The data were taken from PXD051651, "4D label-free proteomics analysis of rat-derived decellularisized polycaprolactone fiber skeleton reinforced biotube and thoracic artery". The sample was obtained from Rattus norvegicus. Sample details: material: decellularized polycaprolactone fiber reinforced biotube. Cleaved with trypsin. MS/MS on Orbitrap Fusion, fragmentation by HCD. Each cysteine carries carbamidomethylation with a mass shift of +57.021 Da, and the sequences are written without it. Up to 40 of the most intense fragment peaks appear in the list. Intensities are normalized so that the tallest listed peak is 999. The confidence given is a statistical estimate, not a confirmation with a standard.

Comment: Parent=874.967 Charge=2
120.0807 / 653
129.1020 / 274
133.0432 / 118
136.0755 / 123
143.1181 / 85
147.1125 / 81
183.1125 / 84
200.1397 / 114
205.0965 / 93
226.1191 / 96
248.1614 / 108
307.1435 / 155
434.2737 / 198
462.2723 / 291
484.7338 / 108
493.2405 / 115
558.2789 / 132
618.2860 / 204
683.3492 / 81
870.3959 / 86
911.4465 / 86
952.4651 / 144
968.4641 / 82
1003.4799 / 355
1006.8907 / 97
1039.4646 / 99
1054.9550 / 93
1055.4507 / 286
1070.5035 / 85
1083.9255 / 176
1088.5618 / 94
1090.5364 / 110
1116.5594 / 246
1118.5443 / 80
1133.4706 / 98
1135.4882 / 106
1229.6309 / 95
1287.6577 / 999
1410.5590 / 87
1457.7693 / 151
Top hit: KYGIPLCQAILDETK
P(correct): 90%
Next best: none in contention
Calculated monoisotopic mass: 1747.9179 Da
Intensity explained: 35%
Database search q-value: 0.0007
Protein: Annexin A1 (Anxa1, P07150)
Labelled peaks: [(129.10, "y1-H2O"), (133.04, "Imm-C(cam)"), (136.08, "Imm-Y"), (147.11, "y1"), (248.16, "y2"), (434.27, "a4"), (462.27, "b4"), (1287.66, "y11"), (1457.77, "y13")]